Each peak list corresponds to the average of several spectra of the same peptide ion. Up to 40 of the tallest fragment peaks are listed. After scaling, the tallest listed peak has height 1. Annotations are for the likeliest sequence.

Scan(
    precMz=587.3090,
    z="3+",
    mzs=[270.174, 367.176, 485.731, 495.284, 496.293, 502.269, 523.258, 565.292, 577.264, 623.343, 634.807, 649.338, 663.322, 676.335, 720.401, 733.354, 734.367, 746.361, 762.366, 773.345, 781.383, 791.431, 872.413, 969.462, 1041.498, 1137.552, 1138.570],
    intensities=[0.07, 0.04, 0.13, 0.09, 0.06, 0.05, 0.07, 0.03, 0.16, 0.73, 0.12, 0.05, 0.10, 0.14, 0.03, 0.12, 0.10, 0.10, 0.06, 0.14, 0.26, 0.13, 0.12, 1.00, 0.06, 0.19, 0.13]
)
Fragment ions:
- y8, 773.345
- y9, 872.413
- y10, 969.462
- y12, 1137.552
- y16^2, 781.383
- b3, 270.174
- b5, 495.284
- b6, 623.343
- b7, 720.401
- b8, 791.431
- int. PVDAHG, 577.264
- b5 13C, 496.293
- y12 13C, 1138.570
Proposed sequence: VVAPQQPAPVDAHGVGAF (fairly confident, 90%)
Modified residues: none
Formula: C80H122N22O23
Matched intensity: 73%

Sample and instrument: Taxon: Zea mays. The experiment used CID for fragmentation.